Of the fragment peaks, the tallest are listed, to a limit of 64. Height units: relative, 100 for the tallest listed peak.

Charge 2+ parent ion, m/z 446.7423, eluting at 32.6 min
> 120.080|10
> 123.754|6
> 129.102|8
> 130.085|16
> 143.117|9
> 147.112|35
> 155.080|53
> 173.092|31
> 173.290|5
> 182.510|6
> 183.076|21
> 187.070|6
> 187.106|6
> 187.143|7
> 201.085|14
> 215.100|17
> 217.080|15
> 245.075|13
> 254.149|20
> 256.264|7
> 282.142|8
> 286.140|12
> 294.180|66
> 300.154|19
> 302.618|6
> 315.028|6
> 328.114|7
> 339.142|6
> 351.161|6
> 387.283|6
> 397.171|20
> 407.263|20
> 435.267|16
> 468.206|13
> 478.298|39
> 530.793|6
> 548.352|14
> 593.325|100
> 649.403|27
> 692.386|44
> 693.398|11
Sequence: EAVDALFK
Conf.: 0.99
Alternatives: none in contention
Mass error: -0.2 ppm
Share of listed intensity explained: 61%
Cleavages seen: 6 of 7
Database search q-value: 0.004
Observed mass: 891.470 Da
Stretches of unproven order: E1-A2
Peak labels:
- immonium F, 120.080
- y1-H2O, 129.102
- y1-NH3, 130.085
- y1, 147.112
- a2, 173.092
- b2-H2O, 183.076
- internal DA, 187.070
- internal VD-CO, 187.106
- b2, 201.085
- internal VD, 215.100
- b3-H2O, 282.142
- internal AVD, 286.140
- y2, 294.180
- b3, 300.154
- b4-H2O, 397.171
- y3, 407.263
- b5-H2O, 468.206
- y4, 478.298
- y5, 593.325

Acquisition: Proteins were subjected to digestion with trypsin. Instrument: Orbitrap Exploris 480 (fragmentation by HCD).